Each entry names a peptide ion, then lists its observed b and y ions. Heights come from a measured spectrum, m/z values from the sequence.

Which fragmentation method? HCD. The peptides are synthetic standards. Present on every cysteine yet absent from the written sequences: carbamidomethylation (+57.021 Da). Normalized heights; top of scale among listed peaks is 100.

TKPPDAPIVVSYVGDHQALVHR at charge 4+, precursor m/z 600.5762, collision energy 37
175.119 100 y1
230.150 25 b2
312.178 36 y2
354.190 29 b7^2+
411.246 29 y3
430.746 41 y7^2+
460.266 12 b9^2+
516.770 25 y9^2+
524.330 17 y4
566.305 42 y10^2+
595.367 48 y5
610.320 41 b6
634.848 17 b12^2+
647.836 23 y11^2+
691.352 65 y12^2+
723.426 54 y6
740.886 37 y13^2+
790.421 21 y14^2+
820.456 60 b8
860.485 54 y7
919.525 33 b9
938.484 11 b18^2+
975.512 19 y8
1032.533 80 y9
1131.602 31 y10

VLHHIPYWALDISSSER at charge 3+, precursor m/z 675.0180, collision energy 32
175.119 23 y1
213.160 3 b2
304.162 5 y2
349.211 6 b6^2+
350.219 14 b3
391.194 6 y3
430.742 6 b7^2+
453.730 6 y8^2+
478.226 28 y4
487.278 31 b4
523.782 27 b8^2+
559.301 46 b9^2+
565.258 85 y5
600.362 67 b5
615.843 6 b10^2+
673.356 13 b11^2+
678.342 62 y6
793.369 100 y7
860.478 29 b7
906.453 63 y8
977.490 36 y9
1046.557 7 b8
1117.594 16 b9
1163.569 14 y10
1345.705 6 b11

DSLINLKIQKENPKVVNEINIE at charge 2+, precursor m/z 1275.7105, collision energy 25
316.150 3 b3
429.234 4 b4
488.271 2 y4
543.277 3 b5
617.314 2 y5
656.361 10 b6
731.357 7 y6
830.425 9 y7
897.540 13 b8
910.536 8 b16^2+
929.494 2 y8
948.033 4 y16^2+
967.557 6 b17^2+
1004.576 6 y17^2+
1025.599 6 b9
1032.078 23 b18^2+
1061.597 9 y18^2+
1088.620 55 b19^2+
1118.139 5 y19^2+
1145.642 34 b20^2+
1153.694 6 b10
1154.642 17 y10
1202.184 100 b21^2+
1218.197 29 y21^2+
1268.684 9 y11
1282.737 6 b11
1396.779 6 b12
1397.727 5 y12

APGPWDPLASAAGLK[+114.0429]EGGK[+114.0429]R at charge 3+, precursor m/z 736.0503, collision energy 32
169.097 13 b2
175.119 15 y1
226.119 7 b3
417.257 4 y2
451.744 31 y6^2+
474.278 9 y3
508.286 20 y7^2+
531.300 62 y4
536.797 23 y8^2+
572.315 16 y9^2+
607.834 7 y10^2+
624.278 26 b6
651.350 7 y11^2+
660.342 100 y5
686.868 5 y12^2+
721.330 8 b7
791.937 54 y14^2+
834.414 24 b8
849.450 11 y15^2+
902.480 71 y6
905.452 14 b9
942.490 4 y16^2+
991.016 8 y17^2+
992.484 14 b10
1015.564 17 y7
1019.527 20 y18^2+
1063.521 17 b11
1072.586 54 y8
1134.558 7 b12
1143.623 24 y9
1191.579 13 b13
1214.660 9 y10
1301.692 16 y11
1304.663 7 b14
1372.729 8 y12

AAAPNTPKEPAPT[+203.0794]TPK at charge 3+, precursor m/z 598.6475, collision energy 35
143.081 90 b2
147.113 10 y1
214.119 16 b3
244.166 100 y2
345.213 14 y3
526.262 4 b6
623.315 2 b7
649.340 8 y4
790.912 2 y13^2+
817.430 3 y6
880.452 6 b9
1048.542 6 b11

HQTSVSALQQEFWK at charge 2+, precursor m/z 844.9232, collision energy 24
147.113 8 y1
266.125 89 b2
333.192 17 y2
367.172 15 b3
454.204 7 b4
476.746 3 b9^2+
480.261 13 y3
525.274 3 y8^2+
540.775 3 b10^2+
553.273 17 b5
605.297 6 b11^2+
609.303 8 y4
640.305 7 b6
678.831 3 b12^2+
711.342 8 b7
737.362 12 y5
771.870 3 b13^2+
776.394 18 y13^2+
824.426 13 b8
865.420 13 y6
952.485 7 b9
978.504 14 y7
1049.542 8 y8
1080.543 4 b10
1136.573 39 y9
1209.586 14 b11
1235.642 13 y10
1322.674 25 y11
1356.654 25 b12
1423.722 100 y12
1542.734 6 b13
1551.780 14 y13

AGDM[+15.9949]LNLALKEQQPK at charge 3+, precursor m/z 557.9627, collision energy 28
129.066 18 b2
147.113 19 y1
244.093 16 b3
244.166 60 y2
315.166 4 y5^2+
372.224 10 y3
379.214 4 y6^2+
391.128 15 b4
471.274 8 y8^2+
500.283 27 y4
504.212 28 b5
522.281 6 b10^2+
584.838 26 y10^2+
629.325 100 y5
641.380 18 y11^2+
714.898 16 y12^2+
757.420 5 y6
772.411 24 y13^2+
800.922 33 y14^2+
1168.668 6 y10

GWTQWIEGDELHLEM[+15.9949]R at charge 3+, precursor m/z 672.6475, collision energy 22
244.108 41 b2
322.154 2 y2
345.156 13 b3
351.174 1 y5^2+
407.716 1 y6^2+
472.237 2 y7^2+
473.214 5 b4
529.750 1 y8^2+
558.261 22 y9^2+
564.281 3 y4
622.782 37 y10^2+
659.294 11 b5
679.324 70 y11^2+
701.340 3 y5
772.378 100 b6
836.393 37 y13^2+
886.917 89 y14^2+
901.420 2 b7
1115.515 1 y9

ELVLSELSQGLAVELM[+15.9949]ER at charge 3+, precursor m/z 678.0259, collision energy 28
175.119 13 y1
243.134 19 b2
304.162 11 y2
342.202 32 b3
396.700 6 y6^2+
432.218 6 y7^2+
451.197 21 y3
455.286 11 b4
564.281 49 y4
671.361 17 b6
681.358 4 y12^2+
693.324 100 y5
784.445 15 b7
792.392 89 y6
845.938 4 y15^2+
863.429 100 y7
976.513 13 y8
999.536 6 b9
1033.535 23 y9
1056.557 38 b10
1248.625 6 y11

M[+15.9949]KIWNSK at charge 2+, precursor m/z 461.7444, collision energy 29
147.113 28 y1
234.145 27 y2
276.138 28 b2
348.188 37 y3
388.227 10 y6^2+
389.222 21 b3
534.267 62 y4
575.301 4 b4
647.351 100 y5
775.446 15 y6

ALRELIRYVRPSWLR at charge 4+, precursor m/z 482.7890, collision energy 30
175.119 43 y1
185.128 9 b2
237.645 3 y3^2+
281.161 1 y4^2+
288.203 18 y2
292.182 6 b5^2+
329.687 32 y5^2+
341.230 3 b3
359.538 1 y8^3+
407.738 6 y6^2+
411.572 4 y9^3+
424.263 88 b10^3+
426.774 34 b7^2+
449.267 6 y10^3+
456.614 3 b11^3+
457.272 15 y7^2+
470.272 29 b4
474.282 87 y3
485.625 4 b12^3+
486.961 100 y11^3+
508.306 10 b8^2+
529.975 24 y12^3+
538.804 51 y8^2+
547.651 16 b13^3+
557.840 9 b9^2+
561.314 13 y4
583.356 29 b5
585.346 43 b14^3+
616.854 3 y9^2+
635.891 6 b10^2+
658.367 28 y5
696.440 4 b6

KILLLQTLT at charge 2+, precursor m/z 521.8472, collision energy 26
120.066 48 y1
233.150 32 y2
242.186 8 b2
334.197 13 y3
355.270 20 b3
405.776 44 b7^2+
462.256 31 y4
462.318 4 b8^2+
468.354 32 b4
575.340 12 y5
581.438 53 b5
688.424 5 y6
709.497 34 b6
801.508 3 y7
810.545 100 b7
923.629 42 b8

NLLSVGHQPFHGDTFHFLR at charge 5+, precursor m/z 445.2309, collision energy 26
175.119 9 y1
228.134 23 b2
286.669 17 y4^2+
288.203 12 y2
341.218 4 b3
377.189 11 y9^3+
435.271 43 y3
458.563 22 y11^3+
496.751 36 y8^2+
546.936 34 y13^3+
565.281 48 y9^2+
565.943 100 y14^3+
572.330 20 y4
598.966 37 y15^3+
627.976 83 y16^3+
638.815 9 y10^2+
687.341 50 y11^2+
719.399 3 y5
751.370 8 y12^2+
848.411 12 y14^2+
992.495 15 y8

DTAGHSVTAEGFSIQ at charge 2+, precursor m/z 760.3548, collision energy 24
147.076 100 y1
260.160 38 y2
347.193 21 y3
482.199 3 b5
485.217 4 b10^2+
494.261 4 y4
513.728 10 b11^2+
551.282 9 y5
569.231 2 b6
587.262 12 b12^2+
616.799 2 y12^2+
630.778 30 b13^2+
668.300 12 b7
680.325 5 y6
751.362 28 y7
769.348 10 b8
840.385 16 b9
852.410 4 y8
969.427 33 b10
1026.449 16 b11
1173.517 31 b12
1260.549 29 b13
1373.633 21 b14